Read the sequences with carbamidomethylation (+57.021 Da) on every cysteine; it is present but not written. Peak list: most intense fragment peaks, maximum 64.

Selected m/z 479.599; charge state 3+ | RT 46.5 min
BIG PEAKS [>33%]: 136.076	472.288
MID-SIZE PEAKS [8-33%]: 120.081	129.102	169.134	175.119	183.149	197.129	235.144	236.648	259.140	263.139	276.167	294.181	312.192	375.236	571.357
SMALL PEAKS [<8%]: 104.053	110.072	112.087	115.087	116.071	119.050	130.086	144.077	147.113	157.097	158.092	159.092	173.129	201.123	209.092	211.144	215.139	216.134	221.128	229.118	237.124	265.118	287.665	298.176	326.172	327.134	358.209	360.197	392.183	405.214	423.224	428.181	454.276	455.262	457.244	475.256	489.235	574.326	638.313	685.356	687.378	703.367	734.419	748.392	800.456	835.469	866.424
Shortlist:
1) YVEPITYVPVTR (secure, 99%)
Calculated mass: 1435.7711 Da | Bond coverage: 10 of 11 | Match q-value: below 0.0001 | Precursor neutral mass: 1435.775 Da
Identified fragments: 175.119 y(1); 276.167 y(2); 375.236 y(3); 472.288 y(4); 236.648 y(4)++; 571.357 y(5); 734.419 y(6); 835.469 y(7); 263.139 b(2); 392.183 b(3); 489.235 b(4); 703.367 b(6); 866.424 b(7); 158.092 y(1)-NH3; 259.140 y(2)-NH3; 358.209 y(3)-NH3; 454.276 y(4)-H2O; 455.262 y(4)-NH3; 685.356 b(6)-H2O; 235.144 a(2); 169.134 internal VP-CO; 173.129 internal VT-CO; 183.149 internal PI-CO; 197.129 internal VP; 201.123 internal VT; 211.144 internal PI; 215.139 internal IT; 229.118 internal VE; 237.124 internal TY-CO; 265.118 internal TY; 294.181 internal PIT-H2O; 298.176 internal PVT; 312.192 internal PIT; 326.172 internal VEP; 475.256 internal PITY; 574.326 internal PITYV; 112.087 imm(R-NH3); 136.076 imm(Y)

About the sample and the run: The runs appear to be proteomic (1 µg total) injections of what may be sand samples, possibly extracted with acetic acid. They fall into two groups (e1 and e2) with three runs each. Protease for the digest: trypsin. Method used for fragmentation: HCD.